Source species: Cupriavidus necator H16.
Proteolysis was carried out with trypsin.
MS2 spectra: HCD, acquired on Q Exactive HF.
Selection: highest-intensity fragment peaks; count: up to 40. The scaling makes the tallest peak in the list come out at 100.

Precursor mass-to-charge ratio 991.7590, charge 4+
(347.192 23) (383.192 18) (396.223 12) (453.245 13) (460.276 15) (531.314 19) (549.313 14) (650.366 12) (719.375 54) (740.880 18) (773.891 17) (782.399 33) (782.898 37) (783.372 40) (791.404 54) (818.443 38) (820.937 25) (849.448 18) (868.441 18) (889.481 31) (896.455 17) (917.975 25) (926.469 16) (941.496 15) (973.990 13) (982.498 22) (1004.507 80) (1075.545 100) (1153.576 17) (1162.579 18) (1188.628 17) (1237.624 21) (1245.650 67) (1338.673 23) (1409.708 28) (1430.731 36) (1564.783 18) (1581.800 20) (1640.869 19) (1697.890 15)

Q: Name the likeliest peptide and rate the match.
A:
  QLHAVTPGHPEVDVTPGVETTTGPLGQGLAN[+0.9840]AVGMALAEK [very high]

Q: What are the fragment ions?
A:
ion	m/z
y3	347.192
internal-PGVE	383.192
internal-PLGQ	396.223
internal-PLGQG	453.245
y4	460.276
y5	531.314
b5	549.313
b6	650.366
y7	719.375
b14²⁺	740.880
b15-H2O²⁺	782.399
b15-NH3²⁺	782.898
b15²⁺	791.404
y8	818.443
y17²⁺	820.937
y18²⁺	849.448
b17²⁺	868.441
y9	889.481
b18²⁺	917.975
b9	941.496
b19-NH3²⁺	973.990
b19²⁺	982.498
y10	1004.507
y11	1075.545
b23-H2O²⁺	1153.576
b23²⁺	1162.579
y12	1188.628
y13	1245.650
y15	1430.731
b15-NH3	1564.783
b15	1581.800
y17	1640.869
y18	1697.890

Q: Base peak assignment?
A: The peak at m/z 1075.545 belongs to y11, i.e. the last 11 residues (ANAVGMALAEK), charge 1+.

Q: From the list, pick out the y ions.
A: y3, y4, y5, y7, y8, y9, y10, y11, y12, y13, y15, y17 and y18.

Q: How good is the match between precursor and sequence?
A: The expected m/z is 991.7585, making the error +0.5 ppm.

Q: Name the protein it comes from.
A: Transketolase, plasmid (cbbTP, P21726), residues 98 to 137.